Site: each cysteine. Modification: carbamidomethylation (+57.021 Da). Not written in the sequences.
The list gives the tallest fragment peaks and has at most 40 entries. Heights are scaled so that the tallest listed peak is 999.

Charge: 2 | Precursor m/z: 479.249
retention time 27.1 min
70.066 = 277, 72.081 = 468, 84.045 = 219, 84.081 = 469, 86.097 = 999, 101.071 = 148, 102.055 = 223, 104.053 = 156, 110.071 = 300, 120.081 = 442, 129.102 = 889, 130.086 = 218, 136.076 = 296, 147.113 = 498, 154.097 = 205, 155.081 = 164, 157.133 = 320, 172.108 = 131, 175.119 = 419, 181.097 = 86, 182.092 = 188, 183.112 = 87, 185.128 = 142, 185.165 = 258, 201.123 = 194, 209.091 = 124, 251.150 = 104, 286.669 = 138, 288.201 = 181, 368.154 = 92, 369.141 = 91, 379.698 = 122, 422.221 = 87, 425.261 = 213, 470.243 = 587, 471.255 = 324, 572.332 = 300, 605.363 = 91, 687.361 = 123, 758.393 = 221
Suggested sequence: QAADFHLR, probability 0.99
PTMs: none | Calculated mass: 956.4828 Da | Intensity explained: 47% | Backbone bonds with an ion: 6 of 7 | Observed mass: 956.483 Da
Peak labels: 84.045: immonium Q-NH3, 86.097: immonium L/I, 101.071: a1, 110.071: immonium H, 120.081: immonium F, 172.108: a2, 175.119: y1, 182.092: b2-H2O, 251.150: int(HL), 286.669: y4 2+, 288.201: y2, 368.154: b4-H2O, 369.141: b4-NH3, 379.698: y6 2+, 425.261: y3, 470.243: parent-H2O 2+, 572.332: y4, 687.361: y5, 758.393: y6

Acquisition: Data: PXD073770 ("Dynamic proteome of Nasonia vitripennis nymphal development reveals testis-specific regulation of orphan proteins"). The sample was taken from Nasonia vitripennis. Enzymatic digestion was performed using trypsin. Mass spectrometer used: Q Exactive HF.